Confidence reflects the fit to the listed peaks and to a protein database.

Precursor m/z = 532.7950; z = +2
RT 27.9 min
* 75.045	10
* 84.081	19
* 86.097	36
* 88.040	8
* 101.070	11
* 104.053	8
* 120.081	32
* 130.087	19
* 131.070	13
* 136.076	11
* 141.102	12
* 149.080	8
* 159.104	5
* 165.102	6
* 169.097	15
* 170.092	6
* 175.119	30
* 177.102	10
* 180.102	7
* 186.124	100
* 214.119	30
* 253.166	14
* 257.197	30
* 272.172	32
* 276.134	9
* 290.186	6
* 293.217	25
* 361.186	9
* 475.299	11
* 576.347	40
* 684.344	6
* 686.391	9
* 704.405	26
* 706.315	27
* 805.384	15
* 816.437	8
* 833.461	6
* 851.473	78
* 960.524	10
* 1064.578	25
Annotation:
| m/z | ion |
|---|---|
| 175.12 | y1 +R |
| 475.30 | y4 +ATK |
| 576.35 | y5 +T |
| 704.41 | y6 +Q |
| 851.47 | y7 +F |
| 214.12 | b2 +NV |
| 361.19 | b3 +F |
| 686.39 | y6-H2O |
| 833.46 | y7-H2O |
| 186.12 | a2 |
| 1064.58 | parent |
| 276.13 | int. FQ |
| 84.08 | imm K-NH3 |
| 101.07 | imm Q |
| 120.08 | imm F |
Likeliest peptide: NVFQTATKR, near certain, 99%
Modified residues: none
Molecular formula: C46H77N15O14
Precursor mass error: -1.9 ppm
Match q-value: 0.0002

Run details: The sample: organism: Physcomitrella patens. Digestion of the proteins employed trypsin. Source instrument: Q Exactive.